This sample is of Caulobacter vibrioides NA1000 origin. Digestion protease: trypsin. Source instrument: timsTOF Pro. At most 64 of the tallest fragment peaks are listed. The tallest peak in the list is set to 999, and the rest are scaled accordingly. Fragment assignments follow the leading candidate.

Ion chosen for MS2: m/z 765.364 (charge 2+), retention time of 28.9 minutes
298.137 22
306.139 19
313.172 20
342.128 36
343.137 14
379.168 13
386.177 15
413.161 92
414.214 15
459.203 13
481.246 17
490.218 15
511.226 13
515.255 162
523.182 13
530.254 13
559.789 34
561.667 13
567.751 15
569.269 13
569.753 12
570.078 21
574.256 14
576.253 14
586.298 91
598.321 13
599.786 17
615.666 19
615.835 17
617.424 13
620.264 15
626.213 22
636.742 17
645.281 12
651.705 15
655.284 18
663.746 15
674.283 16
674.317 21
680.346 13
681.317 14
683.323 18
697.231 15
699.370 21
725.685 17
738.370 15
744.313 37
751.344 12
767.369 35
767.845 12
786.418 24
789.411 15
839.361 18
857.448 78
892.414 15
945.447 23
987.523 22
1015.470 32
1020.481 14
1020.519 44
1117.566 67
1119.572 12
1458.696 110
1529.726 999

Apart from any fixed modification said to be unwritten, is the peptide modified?
None.

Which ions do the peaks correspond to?
515.255 (y4), 586.298 (y5 +A), 699.370 (y6 +L), 786.418 (y7 +S), 857.448 (y8 +A), 1020.519 (y9 +Y), 1117.566 (y10 +P), 681.317 (y12^2 +ED), 1458.696 (y13 +P), 298.137 (b3 +APE), 413.161 (b4 +D), 744.313 (b7 +PYA), 1015.470 (b10 +SLA), 569.269 (y5-NH3), 655.284 (b6-H2O), 1529.726 (precursor), 342.128 (int(PED))

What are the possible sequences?
1) APEDPYASLAPQDR	confident

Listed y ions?
y4, y5, y6, y7, y8, y9, y10, y12 and y13.

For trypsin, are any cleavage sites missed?
There are none.

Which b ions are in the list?
b3, b4, b7 and b10.